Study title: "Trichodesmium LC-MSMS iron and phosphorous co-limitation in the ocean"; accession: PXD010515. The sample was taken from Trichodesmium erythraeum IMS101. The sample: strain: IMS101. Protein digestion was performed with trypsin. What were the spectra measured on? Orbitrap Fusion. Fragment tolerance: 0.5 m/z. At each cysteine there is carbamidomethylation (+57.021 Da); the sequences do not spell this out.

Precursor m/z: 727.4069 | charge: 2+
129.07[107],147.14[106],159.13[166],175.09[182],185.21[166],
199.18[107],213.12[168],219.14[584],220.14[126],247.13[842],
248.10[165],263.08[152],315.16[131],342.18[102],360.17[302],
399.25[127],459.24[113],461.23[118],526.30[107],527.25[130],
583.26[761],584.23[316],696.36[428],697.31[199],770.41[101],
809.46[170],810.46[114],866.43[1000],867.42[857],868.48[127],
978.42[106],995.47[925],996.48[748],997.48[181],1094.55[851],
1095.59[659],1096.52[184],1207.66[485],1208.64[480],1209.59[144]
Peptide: FVIVEGLLGYSTR, confident
Modified residues: none
Elemental formula: C68H108N16O19
Precursor mass error: +1.1 ppm
Bonds covered: 9 of 12
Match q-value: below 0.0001
Protein: Phosphoribulokinase/uridine kinase (Tery_1845, Q114H3)
Fragment annotation: 175.09: y1 | 219.14: a2 | 247.13: b2 | 342.18: b3-H2O | 360.17: b3 | 459.24: b4 | 526.30: y4 | 583.26: y5 | 584.23: y5+i | 696.36: y6 | 697.31: y6+i | 809.46: y7 | 810.46: y7+i | 866.43: y8 | 978.42: y9-NH3 | 995.47: y9 | 996.48: y9+i | 1094.55: y10 | 1095.59: y10+i | 1207.66: y11